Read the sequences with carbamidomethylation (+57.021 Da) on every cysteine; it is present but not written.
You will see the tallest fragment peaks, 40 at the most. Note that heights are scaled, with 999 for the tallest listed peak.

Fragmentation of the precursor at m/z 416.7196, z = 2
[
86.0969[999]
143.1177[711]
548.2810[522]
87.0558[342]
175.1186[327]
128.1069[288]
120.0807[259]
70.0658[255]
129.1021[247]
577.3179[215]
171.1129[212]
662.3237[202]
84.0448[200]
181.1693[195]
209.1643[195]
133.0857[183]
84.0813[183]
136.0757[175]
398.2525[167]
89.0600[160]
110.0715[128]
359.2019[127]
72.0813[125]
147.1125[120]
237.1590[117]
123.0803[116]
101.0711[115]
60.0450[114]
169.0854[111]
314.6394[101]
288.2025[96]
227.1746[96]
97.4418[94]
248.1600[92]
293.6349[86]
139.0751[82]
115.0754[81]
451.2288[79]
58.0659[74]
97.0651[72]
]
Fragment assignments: P immonium at 70.0658, E-H2O immonium at 84.0448, L/I immonium at 86.0969, N immonium at 87.0558, F immonium at 120.0807, a2 at 143.1177, b2 at 171.1129, y1 at 175.1186, y3 at 451.2288, y4 at 548.2810, y5 at 662.3237
Candidates:
- GLNPFER: very likely, 95%
Modifications: none | Molecular formula: C37H57N11O11 | Error: +0.9 ppm | Matched intensity: 51% | Bond coverage: 4 of 6 | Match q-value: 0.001 | Organism: Mus musculus | Order taken from the database: G1-L2, F5-E6

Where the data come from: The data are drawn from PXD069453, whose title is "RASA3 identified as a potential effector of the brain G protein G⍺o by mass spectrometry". Sample species: Mus musculus. Sample conditions: material: whole brain lysate immunoprecipitate; treatment: anti-Gαo IP, GTPγS; dose: 100 µM nucleotide; extract: gel plug in-gel tryptic digest. The digesting enzyme was trypsin. Acquisition: HCD on Q Exactive Plus.